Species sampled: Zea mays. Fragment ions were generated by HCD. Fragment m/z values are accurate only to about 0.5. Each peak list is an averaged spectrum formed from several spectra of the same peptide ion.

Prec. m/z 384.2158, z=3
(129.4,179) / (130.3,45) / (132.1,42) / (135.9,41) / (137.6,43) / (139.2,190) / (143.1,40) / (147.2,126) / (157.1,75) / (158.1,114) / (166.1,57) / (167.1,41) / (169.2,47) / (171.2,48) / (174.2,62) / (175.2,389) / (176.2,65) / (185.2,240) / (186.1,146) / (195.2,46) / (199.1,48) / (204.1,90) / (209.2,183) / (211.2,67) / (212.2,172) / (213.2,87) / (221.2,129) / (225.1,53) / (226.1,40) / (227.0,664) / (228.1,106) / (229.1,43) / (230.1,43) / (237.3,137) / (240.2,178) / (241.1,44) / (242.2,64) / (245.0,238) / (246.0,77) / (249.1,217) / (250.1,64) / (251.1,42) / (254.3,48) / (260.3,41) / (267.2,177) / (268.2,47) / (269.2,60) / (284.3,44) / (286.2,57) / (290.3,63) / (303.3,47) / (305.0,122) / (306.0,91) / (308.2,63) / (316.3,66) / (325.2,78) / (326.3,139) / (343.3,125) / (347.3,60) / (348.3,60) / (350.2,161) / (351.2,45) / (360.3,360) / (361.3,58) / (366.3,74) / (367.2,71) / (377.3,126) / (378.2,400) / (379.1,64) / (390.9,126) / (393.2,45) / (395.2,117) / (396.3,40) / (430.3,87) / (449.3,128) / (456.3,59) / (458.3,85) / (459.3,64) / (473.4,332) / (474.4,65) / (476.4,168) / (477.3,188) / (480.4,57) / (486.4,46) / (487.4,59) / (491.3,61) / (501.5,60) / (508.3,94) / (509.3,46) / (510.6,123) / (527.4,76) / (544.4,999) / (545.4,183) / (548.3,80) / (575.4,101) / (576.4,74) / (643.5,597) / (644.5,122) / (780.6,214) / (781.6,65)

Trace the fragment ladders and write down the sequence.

At charge 3+, a precursor m/z of 384.2158 gives a neutral mass of 1149.626 Da.

y ladder as read from the C-terminus, with water plus a proton (19.018) as the base:
y1 175.2: +156.2 = R
y2 303.3: +128.1 = K/Q
y3 360.3: +57.0 = G
y4 473.4: +113.1 = L/I
y5 544.4: +71.0 = A
y6 643.5: +99.1 = V
y7 780.6: +137.1 = H
Gap between the last y ion and the whole peptide (MH+): 370.0 = an open gap

b series, reading in from the N-terminus, initial value a proton (1.007):
b2 242.2: +241.2 = tentatively K/Q + L/I, order unknown
b4 508.3: +266.1 = tentatively C + Y, or E + H, order unknown

From b 242.2, y 780.6 and the neutral mass: 128.8 = E

Sequence with mass gaps: {241.2}EHVALG(K/Q)R. Leu and Ile weigh the same, so both are written L.

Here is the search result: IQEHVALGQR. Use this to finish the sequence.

- IQ: calculated 241.143, observed 241.2
Whole peptide: calculated 1149.625 Da, measured 1149.626.

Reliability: 99%
Fragment matches: y1 (175.2) | y2 (303.3) | y3 (360.3) | y4 (473.4) | y4(2+) (237.3) | y5 (544.4) | y6 (643.5) | y7 (780.6) | y7(2+) (390.9) | b2 (242.2) | b4 (508.3) | b4-17 (491.3) | a3 or y3-17 (343.3) | p-18(3+) (378.2) | y3+i (361.3) | y4+i (474.4) | y5+i (545.4) | y6+i (644.5) | y7+i (781.6)